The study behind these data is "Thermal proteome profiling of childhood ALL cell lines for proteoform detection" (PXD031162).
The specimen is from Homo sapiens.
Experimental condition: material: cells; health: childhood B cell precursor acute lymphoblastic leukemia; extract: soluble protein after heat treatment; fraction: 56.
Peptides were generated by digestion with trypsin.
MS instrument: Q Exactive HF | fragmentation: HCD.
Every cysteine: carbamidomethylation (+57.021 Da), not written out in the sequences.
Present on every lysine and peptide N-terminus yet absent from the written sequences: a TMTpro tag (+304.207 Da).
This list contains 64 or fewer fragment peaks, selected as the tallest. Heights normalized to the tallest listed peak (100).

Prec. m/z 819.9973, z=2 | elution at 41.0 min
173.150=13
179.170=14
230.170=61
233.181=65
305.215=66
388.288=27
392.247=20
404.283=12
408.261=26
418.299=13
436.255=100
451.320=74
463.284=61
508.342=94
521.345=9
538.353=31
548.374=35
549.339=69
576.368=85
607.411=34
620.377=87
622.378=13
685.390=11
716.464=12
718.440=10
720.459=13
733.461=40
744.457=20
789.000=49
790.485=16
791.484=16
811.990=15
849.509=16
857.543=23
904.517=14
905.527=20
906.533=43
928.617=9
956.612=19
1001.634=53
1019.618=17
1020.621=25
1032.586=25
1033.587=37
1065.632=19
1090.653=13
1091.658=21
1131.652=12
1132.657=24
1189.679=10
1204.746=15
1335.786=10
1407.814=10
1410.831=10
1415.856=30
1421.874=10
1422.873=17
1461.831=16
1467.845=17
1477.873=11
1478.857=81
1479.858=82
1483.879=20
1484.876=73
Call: MLALGNQVGK
Est. probability: 0.99
Monoisotopic mass: 1637.9784 Da
Precursor mass error: +1.0 ppm
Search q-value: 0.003
Taxon: Homo sapiens
Precursor neutral mass: 1637.980 Da
Residues whose order the peaks leave open: none
Fragment assignments: 436.255 = b(1), 508.342 = y(2), 620.377 = b(3), 451.320 = y(1), 549.339 = b(2), 305.215 = intact tag, 906.533 = y(6), 733.461 = b(4), 607.411 = y(3), 408.261 = a(1), 1032.586 = b(7), 1019.618 = y(7), 790.485 = b(5), 849.509 = y(5), 904.517 = b(6), 1090.653 = y(8), 1131.652 = b(8), 718.440 = y(4)-NH3, 521.345 = a(2)